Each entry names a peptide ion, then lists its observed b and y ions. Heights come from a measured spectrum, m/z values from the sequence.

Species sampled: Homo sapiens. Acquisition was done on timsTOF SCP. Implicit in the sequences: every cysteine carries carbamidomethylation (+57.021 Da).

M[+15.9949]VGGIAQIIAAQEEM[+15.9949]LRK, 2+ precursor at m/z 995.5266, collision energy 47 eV
361.154:881 = b4
545.275:983 = b6
673.334:932 = b7
786.418:466 = b8
821.419:491 = y6
1020.514:220 = y8
1204.635:1000 = y10

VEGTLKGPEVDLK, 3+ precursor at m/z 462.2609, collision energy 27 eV
260.197:487 = y2
350.697:477 = y6 2+
375.224:389 = y3
387.187:430 = b4
443.256:342 = y8 2+
456.245:47 = b9 2+
474.292:456 = y4
499.798:715 = y9 2+
550.322:104 = y10 2+
578.832:632 = y11 2+
643.354:720 = y12 2+
685.388:508 = b7
700.388:1000 = y6
757.409:570 = y7
885.504:363 = y8

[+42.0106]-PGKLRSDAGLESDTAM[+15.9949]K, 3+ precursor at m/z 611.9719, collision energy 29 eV
294.148:663 = y2
325.187:466 = b3
334.650:638 = y6 2+
365.185:521 = y3
398.719:810 = b7 2+
434.238:693 = b8 2+
438.271:319 = b4
462.749:1000 = b9 2+
466.233:307 = y4
484.224:552 = y9 2+
519.291:706 = b10 2+
581.260:479 = y5
583.812:644 = b11 2+
627.328:558 = b12 2+
668.292:442 = y6
684.841:509 = b13 2+
698.822:613 = y13 2+
735.365:460 = b14 2+
770.884:534 = b15 2+
796.431:601 = b7
797.335:675 = y7
867.468:221 = b8
910.419:436 = y8
924.490:368 = b9
967.440:233 = y9
1037.574:233 = b10
1509.721:55 = y14

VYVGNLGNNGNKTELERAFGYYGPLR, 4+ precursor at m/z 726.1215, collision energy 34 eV
263.139:747 = b2
600.320:919 = y10 2+
721.383:103 = y12 2+
730.860:115 = b14 2+
768.404:736 = y6
825.425:1000 = y7
1128.561:609 = y20 2+

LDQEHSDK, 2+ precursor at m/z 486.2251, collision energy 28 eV
357.177:691 = b3
486.231:1000 = y4
615.273:667 = y5
710.310:959 = b6
858.359:756 = y7

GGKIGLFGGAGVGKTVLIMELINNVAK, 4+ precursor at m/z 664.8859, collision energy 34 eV
413.251:898 = b5
431.261:1000 = y4
545.304:695 = y5
658.388:703 = y6
673.403:484 = b7
756.948:555 = b17 2+
771.472:547 = y7
787.446:547 = b9
813.490:820 = b18 2+
858.483:609 = b10
900.515:461 = y8
943.532:773 = b20 2+
1014.573:383 = b12
1031.555:453 = y9

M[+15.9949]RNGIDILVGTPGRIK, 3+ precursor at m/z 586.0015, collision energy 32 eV
285.690:727 = y5 2+
336.214:849 = y6 2+
352.163:500 = b6 2+
364.724:505 = y7 2+
408.705:556 = b7 2+
414.259:424 = y8 2+
418.187:520 = b3
465.247:838 = b8 2+
473.319:384 = y4
475.208:449 = b4
570.372:833 = y5
588.292:480 = b5
671.420:525 = y6
703.319:904 = b6
728.441:414 = y7
816.403:793 = b7
827.510:1000 = y8
929.487:348 = b8
940.594:217 = y9
1028.556:354 = b9
1053.678:323 = y10

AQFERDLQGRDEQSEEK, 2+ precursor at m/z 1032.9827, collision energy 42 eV
620.289:505 = y5
747.342:1000 = b6
749.331:495 = y6
864.358:545 = y7
1316.634:889 = b11

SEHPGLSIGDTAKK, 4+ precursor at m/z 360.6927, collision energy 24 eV
310.174:618 = y6 2+
346.245:676 = y3
447.293:515 = y4
451.194:1000 = b4
508.215:750 = b5
562.320:684 = y5
619.341:654 = y6
621.299:875 = b6

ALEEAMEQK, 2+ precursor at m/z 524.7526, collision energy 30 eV
275.171:295 = y2
314.171:486 = b3
404.214:370 = y3
443.214:382 = b4
514.251:313 = b5
535.254:533 = y4
606.292:956 = y5
645.291:185 = b6
735.334:1000 = y6
864.377:755 = y7
977.461:110 = y8